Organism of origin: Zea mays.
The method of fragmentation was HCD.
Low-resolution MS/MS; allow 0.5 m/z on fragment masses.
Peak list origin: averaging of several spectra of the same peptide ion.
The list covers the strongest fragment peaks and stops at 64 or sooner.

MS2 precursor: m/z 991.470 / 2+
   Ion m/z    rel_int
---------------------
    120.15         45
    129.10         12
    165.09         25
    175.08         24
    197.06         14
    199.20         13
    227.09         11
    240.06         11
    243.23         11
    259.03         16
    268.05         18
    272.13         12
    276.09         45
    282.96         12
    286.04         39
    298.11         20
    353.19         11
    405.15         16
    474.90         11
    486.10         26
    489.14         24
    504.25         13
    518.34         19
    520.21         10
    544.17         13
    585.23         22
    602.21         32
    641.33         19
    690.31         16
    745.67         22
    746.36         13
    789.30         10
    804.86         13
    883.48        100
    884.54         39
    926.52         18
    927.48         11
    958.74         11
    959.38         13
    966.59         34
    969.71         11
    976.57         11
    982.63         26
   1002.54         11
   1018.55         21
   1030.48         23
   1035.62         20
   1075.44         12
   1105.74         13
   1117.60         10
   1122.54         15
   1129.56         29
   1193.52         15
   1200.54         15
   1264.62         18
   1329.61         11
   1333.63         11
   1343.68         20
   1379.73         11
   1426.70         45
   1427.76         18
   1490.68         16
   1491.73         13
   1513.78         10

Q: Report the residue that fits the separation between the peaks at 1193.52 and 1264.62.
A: The residue matching the gap of 71.10 is alanine (A), residue mass 71.04.

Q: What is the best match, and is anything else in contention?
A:
1. FQESPEAYM[Oxidation]PAIIAQDR	secure, 99%

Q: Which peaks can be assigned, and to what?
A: 175.08 (y1); 489.14 (y4); 602.21 (y5); 883.48 (y8); 1030.48 (y9); 1193.52 (y10); 1264.62 (y11); 1490.68 (y13); 276.09 (b2); 405.15 (b3); 789.30 (b7); 272.13 (y2-18); 585.23 (y5-17); 259.03 (b2-17); 690.31 (a6); 982.63 (parent-18^2); 884.54 (y8 13C); 1491.73 (y13 13C)

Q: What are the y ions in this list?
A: y1, y4, y5, y8, y9, y10, y11 and y13.